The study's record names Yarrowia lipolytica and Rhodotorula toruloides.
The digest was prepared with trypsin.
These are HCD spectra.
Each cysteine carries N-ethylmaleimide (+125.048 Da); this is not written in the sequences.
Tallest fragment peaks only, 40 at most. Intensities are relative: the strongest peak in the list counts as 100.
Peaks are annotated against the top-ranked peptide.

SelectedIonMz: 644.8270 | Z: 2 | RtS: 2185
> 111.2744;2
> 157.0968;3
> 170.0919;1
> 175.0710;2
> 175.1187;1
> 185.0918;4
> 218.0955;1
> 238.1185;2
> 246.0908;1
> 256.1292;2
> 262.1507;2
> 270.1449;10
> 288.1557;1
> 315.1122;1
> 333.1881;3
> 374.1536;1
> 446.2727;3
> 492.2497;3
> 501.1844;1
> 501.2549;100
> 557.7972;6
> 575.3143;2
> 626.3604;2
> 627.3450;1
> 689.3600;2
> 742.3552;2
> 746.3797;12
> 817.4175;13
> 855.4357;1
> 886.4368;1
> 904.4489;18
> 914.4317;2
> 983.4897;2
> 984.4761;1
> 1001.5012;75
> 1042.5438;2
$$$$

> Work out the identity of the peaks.
157.0968 [PS-28 internal]; 175.0710 [b2]; 175.1187 [y1]; 185.0918 [PS internal]; 238.1185 [PSA-18 internal]; 256.1292 [PSA internal]; 262.1507 [y2]; 270.1449 [b3-18]; 288.1557 [b3]; 333.1881 [y3]; 446.2727 [y4]; 492.2497 [y10-18^2+]; 501.2549 [y10^2+]; 557.7972 [y11^2+]; 575.3143 [y5]; 689.3600 [y6]; 746.3797 [y7]; 817.4175 [y8]; 886.4368 [y9-18]; 904.4489 [y9]; 983.4897 [y10-18]; 984.4761 [y10-17]; 1001.5012 [y10]

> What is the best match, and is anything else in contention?
1) SSIPSAGNELASR: 0.99

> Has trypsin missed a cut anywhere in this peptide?
It has none.

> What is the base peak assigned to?
The peak at m/z 501.2549 comes from y10^2+, that is, the last 10 residues (PSAGNELASR), charge 2+.

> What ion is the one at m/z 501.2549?
m/z 501.2549: y10^2+, the last 10 residues (PSAGNELASR), charge 2+.